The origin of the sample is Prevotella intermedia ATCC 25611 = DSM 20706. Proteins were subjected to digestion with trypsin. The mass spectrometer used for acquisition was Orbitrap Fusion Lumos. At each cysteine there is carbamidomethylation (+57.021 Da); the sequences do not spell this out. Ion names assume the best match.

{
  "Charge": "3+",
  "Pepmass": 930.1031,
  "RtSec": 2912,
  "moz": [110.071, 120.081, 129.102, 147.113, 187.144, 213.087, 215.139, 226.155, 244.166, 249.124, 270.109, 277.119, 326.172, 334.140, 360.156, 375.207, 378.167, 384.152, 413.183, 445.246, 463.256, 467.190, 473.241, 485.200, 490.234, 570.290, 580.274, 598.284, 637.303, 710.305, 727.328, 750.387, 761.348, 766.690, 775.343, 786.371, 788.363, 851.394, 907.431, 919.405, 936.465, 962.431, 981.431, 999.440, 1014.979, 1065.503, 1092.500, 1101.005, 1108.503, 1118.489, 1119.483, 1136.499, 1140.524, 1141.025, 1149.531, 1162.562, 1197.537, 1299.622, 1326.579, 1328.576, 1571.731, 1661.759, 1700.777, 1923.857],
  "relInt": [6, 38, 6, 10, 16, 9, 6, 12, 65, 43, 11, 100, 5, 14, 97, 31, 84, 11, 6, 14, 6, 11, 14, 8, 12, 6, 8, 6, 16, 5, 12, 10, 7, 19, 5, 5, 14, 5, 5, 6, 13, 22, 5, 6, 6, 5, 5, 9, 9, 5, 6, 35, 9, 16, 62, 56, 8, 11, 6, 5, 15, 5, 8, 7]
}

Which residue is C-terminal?
That is lysine (K).

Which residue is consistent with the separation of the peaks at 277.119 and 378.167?
It works out to 101.048, which fits threonine (T) (residue mass 101.048).

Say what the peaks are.
mz,ion
147.11,y1 +K
244.17,y2 +P
375.21,y3 +M
490.23,y4 +D
637.30,y5 +F
750.39,y6 +L
936.47,y7 +W
1065.50,y8 +E
1162.56,y9 +P
1299.62,y10 +H
1571.73,y13 +GSQ
786.37,y13++
1700.78,y14 +E
907.43,y15++ +L
1014.98,y17++ +NT
1101.01,y19++ +GD
1149.53,y20++ +P
277.12,b2 +FE
378.17,b3 +T
129.10,y1-H2O
226.16,y2-H2O
1092.50,y19-NH3++
1140.52,y20-H2O++
360.16,b3-H2O
473.24,b4-H2O
570.29,b5-H2O
1141.03,b20-H2O++
249.12,a2
187.14,int TL-CO
215.14,int TL
270.11,int PGD
384.15,int PGDN
413.18,int PEW
485.20,int PGDNT
598.28,int PGDNTL
788.36,int PEWLFD
110.07,immonium H
120.08,immonium F

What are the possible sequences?
- FETLPGDNTLEGSQHPEWLFDMPK (confidence 99%)

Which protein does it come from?
Fibronectin type-III domain-containing protein (CTM50_10130, A0A2D3NDB9), residues 898 to 921; the same sequence is also encoded elsewhere (other genes: 12).

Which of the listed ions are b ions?
b2 and b3.